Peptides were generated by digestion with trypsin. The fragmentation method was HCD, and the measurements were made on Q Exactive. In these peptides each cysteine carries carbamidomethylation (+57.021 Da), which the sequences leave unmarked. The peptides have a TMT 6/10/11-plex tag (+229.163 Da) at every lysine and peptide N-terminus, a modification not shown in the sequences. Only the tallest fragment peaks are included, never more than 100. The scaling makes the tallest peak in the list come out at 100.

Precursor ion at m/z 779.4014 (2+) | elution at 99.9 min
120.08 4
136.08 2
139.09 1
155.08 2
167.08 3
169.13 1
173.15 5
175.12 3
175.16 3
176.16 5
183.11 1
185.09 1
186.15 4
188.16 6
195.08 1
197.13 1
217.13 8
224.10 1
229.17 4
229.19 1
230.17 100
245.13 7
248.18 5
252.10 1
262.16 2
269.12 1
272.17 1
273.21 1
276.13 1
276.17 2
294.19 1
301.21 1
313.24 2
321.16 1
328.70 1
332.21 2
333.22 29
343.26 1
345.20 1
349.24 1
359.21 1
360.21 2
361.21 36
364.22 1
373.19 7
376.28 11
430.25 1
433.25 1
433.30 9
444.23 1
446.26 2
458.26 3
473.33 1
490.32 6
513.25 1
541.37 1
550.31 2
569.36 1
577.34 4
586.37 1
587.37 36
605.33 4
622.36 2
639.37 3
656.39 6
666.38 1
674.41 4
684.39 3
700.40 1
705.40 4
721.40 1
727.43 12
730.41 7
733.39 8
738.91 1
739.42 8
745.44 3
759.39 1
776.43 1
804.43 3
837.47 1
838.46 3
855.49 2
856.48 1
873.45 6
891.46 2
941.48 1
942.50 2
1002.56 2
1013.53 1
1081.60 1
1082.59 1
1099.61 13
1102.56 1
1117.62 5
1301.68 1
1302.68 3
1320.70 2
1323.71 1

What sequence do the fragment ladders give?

The neutral mass of the precursor (m/z 779.4014, 2+) is 1556.788 Da.

Beginning at water plus a proton (19.018), read the y ions from the C-terminus:
y1 376.28: +357.26 = K(+229.16)
y2 433.30: +57.02 = G
y3 490.32: +57.02 = G
y4 587.37: +97.05 = P
Interval from the last y ion to the full peptide (MH+): 970.43 = a gap, left open

b ladder from the N-terminus, baseline proton = 1.007:
b1 361.21: +360.20 = M with the terminal +229.16
b2 458.26: +97.05 = P
b3 605.33: +147.07 = F
b4 733.39: +128.06 = Q
b5 804.43: +71.04 = A

b 804.43 plus y 587.37 differs from the neutral mass plus two protons by 167.00 = S(+79.97)

We match the spectrum to MPFQAS(ph)PGGK, calculated mass 1556.783 Da.

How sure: very high
Identified fragments: 376.28: y1, 433.30: y2, 490.32: y3, 587.37: y4, 361.21: b1, 458.26: b2, 605.33: b3, 733.39: b4, 804.43: b5, 569.36: y4-18, 656.39: y5-98, 328.70: y5-98^2, 727.43: y6-98, 364.22: y6-98^2, 855.49: y7-98, 1002.56: y8-98, 1099.61: y9-98, 550.31: y9-98^2, 873.45: b6-98, 333.22: a1, 577.34: a3, 705.40: a4, 776.43: a5, 730.41: prec-98^2, 155.08: int(PG), 217.13: int(PF-28), 245.13: int(PF), 276.13: int(FQ), 373.19: int(PFQ), 444.23: int(PFQA), 120.08: immonium F, 230.17: whole tag